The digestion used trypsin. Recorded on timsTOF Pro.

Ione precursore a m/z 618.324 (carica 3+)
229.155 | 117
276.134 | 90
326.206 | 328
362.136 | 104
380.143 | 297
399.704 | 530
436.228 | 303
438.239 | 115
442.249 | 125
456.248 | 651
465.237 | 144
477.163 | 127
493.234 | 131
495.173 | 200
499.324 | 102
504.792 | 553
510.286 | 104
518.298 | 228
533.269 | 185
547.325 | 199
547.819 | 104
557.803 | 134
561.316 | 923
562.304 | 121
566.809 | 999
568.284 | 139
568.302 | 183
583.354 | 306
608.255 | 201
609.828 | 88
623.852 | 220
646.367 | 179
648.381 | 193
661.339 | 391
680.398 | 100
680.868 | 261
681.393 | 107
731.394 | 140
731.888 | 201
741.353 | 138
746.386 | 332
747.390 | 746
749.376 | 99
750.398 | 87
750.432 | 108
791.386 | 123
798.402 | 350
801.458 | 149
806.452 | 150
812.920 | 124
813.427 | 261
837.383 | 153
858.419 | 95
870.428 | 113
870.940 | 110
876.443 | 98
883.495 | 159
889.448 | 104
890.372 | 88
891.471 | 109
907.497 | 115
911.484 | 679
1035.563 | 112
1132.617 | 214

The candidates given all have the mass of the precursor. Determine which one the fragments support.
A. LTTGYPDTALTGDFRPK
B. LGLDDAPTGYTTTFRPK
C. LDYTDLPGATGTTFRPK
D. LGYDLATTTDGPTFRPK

Answer: C

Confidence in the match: 99%
What each peak is:
int DYT-H2O 362.14
int DYT 380.14
a4+ 465.24
b4+ 493.23
int DYTD 495.17
y4+ 547.33
y11-H2O++ 557.80
y11++ 566.81
b5+ 608.26
y5+ 648.38
y13++ 680.87
y14++ 731.39
y7+ 806.45
y15++ 812.92
y16++ 870.43
y8+ 907.50
y10+ 1035.56
y11+ 1132.62